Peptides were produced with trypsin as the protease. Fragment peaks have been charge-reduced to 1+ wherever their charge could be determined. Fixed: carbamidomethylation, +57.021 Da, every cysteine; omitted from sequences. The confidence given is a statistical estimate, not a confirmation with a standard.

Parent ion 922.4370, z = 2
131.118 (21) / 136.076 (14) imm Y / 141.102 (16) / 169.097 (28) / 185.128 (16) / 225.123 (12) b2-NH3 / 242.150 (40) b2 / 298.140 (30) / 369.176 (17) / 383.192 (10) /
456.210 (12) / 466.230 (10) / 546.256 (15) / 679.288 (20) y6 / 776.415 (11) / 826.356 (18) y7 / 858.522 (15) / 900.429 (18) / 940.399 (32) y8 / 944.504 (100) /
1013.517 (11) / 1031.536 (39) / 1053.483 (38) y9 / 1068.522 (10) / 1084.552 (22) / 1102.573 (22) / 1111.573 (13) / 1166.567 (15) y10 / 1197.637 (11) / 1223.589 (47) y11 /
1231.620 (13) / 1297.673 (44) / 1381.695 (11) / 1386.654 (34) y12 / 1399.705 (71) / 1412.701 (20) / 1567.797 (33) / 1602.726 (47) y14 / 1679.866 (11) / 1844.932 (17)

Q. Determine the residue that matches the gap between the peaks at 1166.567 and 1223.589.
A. The match is glycine (G): gap 57.022, residue mass 57.021.

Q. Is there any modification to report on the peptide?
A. No modification to report.

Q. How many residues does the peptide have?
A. The peptide is 16 residues long.

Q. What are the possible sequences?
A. LQSEYGLLNFSEDNSK
Confidence: 0.99

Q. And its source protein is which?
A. U2 snRNP-associated SURP motif-containing protein-like isoform X1 (LOC104237734, A0A1U7XUS8, Nicotiana sylvestris), residues 856 to 871.

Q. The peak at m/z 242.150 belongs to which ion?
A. The m/z 242.150 peak is b2, meaning the first 2 residues (LQ), charge 1+.

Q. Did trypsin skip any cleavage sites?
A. No, none.